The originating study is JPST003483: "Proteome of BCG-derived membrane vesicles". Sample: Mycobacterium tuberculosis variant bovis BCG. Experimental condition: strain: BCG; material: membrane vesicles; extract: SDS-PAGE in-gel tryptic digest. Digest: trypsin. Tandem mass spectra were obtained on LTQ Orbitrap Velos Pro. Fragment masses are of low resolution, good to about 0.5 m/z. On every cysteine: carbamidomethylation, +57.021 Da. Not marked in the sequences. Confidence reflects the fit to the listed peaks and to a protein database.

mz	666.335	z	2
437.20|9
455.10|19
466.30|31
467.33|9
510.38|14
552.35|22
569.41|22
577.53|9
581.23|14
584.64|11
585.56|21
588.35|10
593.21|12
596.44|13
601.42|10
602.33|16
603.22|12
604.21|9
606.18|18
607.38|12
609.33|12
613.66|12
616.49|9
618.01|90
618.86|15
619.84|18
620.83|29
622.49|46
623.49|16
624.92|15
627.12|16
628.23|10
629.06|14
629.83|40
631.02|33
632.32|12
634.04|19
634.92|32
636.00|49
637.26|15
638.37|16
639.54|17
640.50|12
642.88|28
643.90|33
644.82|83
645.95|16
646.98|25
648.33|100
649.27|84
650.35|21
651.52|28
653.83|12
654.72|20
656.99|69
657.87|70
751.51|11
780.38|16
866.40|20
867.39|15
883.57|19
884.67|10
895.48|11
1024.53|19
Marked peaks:
466.30  y3
581.23  y4
780.38  y6
895.48  y7
1024.53  y8
618.01  y10 2+
437.20  b4
552.35  b5
751.51  b7
866.40  b8
656.99  prec-H2O 2+
467.33  y3 isotope
Suggested sequence: PPLEDAKDQYR 99%
Molecular formula: C58H90N16O20 | Backbone bonds with an ion: 6 of 10 | Neutral mass: 1330.655 Da | Stretches of unproven order: P2-L3, A6-K7, Q9-R11